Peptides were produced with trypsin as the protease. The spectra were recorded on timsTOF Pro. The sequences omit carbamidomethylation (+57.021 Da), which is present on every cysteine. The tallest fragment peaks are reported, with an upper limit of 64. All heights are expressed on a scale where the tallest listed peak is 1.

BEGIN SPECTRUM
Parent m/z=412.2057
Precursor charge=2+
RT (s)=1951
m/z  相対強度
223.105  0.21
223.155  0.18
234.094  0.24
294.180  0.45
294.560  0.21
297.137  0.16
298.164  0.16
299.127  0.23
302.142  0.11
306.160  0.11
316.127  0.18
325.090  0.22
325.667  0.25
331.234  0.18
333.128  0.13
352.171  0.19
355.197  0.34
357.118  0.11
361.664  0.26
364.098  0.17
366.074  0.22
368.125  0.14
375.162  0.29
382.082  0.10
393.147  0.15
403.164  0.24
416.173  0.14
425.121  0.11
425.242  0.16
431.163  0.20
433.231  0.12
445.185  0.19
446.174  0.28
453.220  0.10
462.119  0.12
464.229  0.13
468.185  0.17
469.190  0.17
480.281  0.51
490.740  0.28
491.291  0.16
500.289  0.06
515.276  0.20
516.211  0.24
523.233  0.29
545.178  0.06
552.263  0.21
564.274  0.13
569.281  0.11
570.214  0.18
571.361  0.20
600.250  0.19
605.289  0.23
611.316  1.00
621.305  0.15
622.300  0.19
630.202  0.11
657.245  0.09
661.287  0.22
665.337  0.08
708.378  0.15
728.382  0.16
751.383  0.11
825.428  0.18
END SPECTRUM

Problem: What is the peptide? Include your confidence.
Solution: DPMSVFK
Match confidence: firm
Also possible: none found

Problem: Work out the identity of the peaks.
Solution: y2+ at 294.18 | y5++ at 306.16 | a3+ at 316.13 | a4+ at 403.16 | b4+ at 431.16 | y4+ at 480.28 | y5+ at 611.32 | y6+ at 708.38

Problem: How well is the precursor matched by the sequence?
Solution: The calculated m/z is 412.2046, so the error is +2.8 ppm.